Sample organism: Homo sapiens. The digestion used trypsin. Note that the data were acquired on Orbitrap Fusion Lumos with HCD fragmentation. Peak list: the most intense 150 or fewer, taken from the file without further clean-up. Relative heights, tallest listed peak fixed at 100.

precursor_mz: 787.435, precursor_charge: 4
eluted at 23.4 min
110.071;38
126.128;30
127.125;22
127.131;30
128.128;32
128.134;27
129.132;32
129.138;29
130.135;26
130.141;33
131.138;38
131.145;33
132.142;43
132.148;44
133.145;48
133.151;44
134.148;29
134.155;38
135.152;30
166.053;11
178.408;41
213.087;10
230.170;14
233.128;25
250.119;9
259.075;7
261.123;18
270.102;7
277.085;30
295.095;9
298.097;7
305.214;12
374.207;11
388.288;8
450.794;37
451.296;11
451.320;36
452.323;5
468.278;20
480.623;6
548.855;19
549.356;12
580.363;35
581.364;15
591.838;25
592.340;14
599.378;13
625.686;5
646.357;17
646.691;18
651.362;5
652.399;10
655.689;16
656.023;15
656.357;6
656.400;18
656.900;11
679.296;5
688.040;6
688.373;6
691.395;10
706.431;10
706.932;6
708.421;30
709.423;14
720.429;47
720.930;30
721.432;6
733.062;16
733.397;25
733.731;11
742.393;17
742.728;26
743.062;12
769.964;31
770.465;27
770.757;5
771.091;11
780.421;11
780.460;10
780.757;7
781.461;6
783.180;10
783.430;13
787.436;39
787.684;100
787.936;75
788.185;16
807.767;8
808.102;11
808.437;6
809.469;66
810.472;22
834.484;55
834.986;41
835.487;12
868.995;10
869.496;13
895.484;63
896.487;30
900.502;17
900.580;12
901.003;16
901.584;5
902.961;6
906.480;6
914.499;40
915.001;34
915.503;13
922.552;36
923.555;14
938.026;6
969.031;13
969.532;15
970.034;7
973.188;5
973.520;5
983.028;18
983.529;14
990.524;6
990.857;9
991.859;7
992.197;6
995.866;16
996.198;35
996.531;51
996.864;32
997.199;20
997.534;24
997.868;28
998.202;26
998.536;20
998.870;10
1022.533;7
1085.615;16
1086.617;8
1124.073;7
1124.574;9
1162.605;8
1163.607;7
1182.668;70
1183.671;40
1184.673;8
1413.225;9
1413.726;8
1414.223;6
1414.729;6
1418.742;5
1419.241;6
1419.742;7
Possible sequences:
1) (tmtpro)-YK(tmtpro)PVTNQVEC(cam)HPYLTQEK(tmtpro): 0.99
Molecular formula: C123[13C]21H227N29[15N]6O40S
Intensity explained: 70%
Cleavages seen: 16 of 17
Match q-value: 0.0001
Residues whose order the peaks leave open: P3-V4
Fragment ions:
* 110.071 = immonium H
* 126.128 = reporter
* 127.125 = reporter
* 127.131 = reporter
* 128.128 = reporter
* 128.134 = reporter
* 129.132 = reporter
* 129.138 = reporter
* 130.135 = reporter
* 130.141 = reporter
* 131.138 = reporter
* 131.145 = reporter
* 132.142 = reporter
* 132.148 = reporter
* 133.145 = reporter
* 133.151 = reporter
* 134.148 = reporter
* 134.155 = reporter
* 135.152 = reporter
* 233.128 = internal PY-CO
* 261.123 = internal PY
* 270.102 = internal C(cam)H-CO
* 298.097 = internal C(cam)H
* 305.214 = cleaved tag
* 374.207 = internal PYL
* 450.794 = b2²⁺
* 451.296 = b2²⁺+i
* 451.320 = y1
* 452.323 = y1+i
* 468.278 = b1
* 548.855 = b4²⁺
* 549.356 = b4²⁺+i
* 580.363 = y2
* 581.364 = y2+i
* 591.838 = y7²⁺
* 592.340 = y7²⁺+i
* 599.378 = b5²⁺
* 651.362 = y8-H2O²⁺
* 655.689 = b11³⁺
* 656.023 = b11³⁺+i
* 656.357 = b11³⁺+2i
* 656.400 = b6²⁺
* 656.900 = b6²⁺+i
* 688.040 = b12³⁺
* 688.373 = b12³⁺+i
* 691.395 = y3-NH3
* 708.421 = y3
* 709.423 = y3+i
* 720.429 = b7²⁺
* 720.930 = b7²⁺+i
* 721.432 = b7²⁺+2i
* 742.393 = b13³⁺
* 742.728 = b13³⁺+i
* 743.062 = b13³⁺+2i
* 769.964 = b8²⁺
* 770.465 = b8²⁺+i
* 783.180 = p-NH3⁴⁺
* 783.430 = p-NH3⁴⁺+i
* 787.436 = p⁴⁺
* 787.684 = p⁴⁺+i
* 787.936 = p⁴⁺+2i
* 788.185 = p⁴⁺+3i
* 809.469 = y4
* 810.472 = y4+i
* 834.484 = b9²⁺
* 834.986 = b9²⁺+i
* 835.487 = b9²⁺+2i
* 900.580 = b2
* 901.584 = b2+i
* 914.499 = b10²⁺
* 915.001 = b10²⁺+i
* 915.503 = b10²⁺+2i
* 922.552 = y5
* 923.555 = y5+i
* 983.028 = b11²⁺
* 983.529 = b11²⁺+i
* 1085.615 = y6
* 1086.617 = y6+i
* 1124.073 = y16²⁺
* 1124.574 = y16²⁺+i
* 1182.668 = y7
* 1183.671 = y7+i
* 1184.673 = y7+2i